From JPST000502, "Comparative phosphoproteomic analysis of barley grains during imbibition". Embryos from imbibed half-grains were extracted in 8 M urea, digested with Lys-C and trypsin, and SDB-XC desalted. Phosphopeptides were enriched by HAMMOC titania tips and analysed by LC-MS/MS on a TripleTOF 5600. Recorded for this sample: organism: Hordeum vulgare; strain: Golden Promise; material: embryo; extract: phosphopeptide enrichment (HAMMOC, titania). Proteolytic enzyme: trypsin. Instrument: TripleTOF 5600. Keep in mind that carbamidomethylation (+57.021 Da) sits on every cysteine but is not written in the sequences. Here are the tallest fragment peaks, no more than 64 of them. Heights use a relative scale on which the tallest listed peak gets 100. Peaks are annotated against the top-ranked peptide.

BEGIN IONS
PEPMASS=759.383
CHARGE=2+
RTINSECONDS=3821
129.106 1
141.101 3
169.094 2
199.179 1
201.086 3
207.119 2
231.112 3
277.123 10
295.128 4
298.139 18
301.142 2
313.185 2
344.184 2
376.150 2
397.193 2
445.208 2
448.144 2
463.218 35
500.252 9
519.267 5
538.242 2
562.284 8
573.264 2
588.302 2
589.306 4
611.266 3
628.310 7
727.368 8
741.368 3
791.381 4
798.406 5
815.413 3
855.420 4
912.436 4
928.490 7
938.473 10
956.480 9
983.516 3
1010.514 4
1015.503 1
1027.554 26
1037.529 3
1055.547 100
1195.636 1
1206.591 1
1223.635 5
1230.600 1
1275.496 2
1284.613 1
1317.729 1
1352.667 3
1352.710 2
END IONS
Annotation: {"295.128": "y2 +EF", "463.218": "y4 +PA", "562.284": "y5 +V", "791.381": "y8 +AGT", "500.252": "b4", "628.310": "b5 +Q", "727.368": "b6 +V", "798.406": "b7 +A", "855.420": "b8 +G", "956.480": "b9 +T", "1055.547": "b10 +V", "1223.635": "b12 +PA", "1352.667": "b13 +E", "277.123": "y2-H2O", "445.208": "y4-H2O", "611.266": "b5-NH3", "938.473": "b9-H2O", "1037.529": "b10-H2O", "519.267": "b10-H2O^2", "1206.591": "b12-NH3", "1027.554": "a10", "1195.636": "a12", "201.086": "int(AE)", "298.139": "int(PAE)"}
Ranked matches:
1. RDLDQVAGTVPAEF - 99%
Modifications: none
Share of listed intensity explained: 81%
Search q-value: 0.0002
Order taken from the database: R1-D4, P11-A12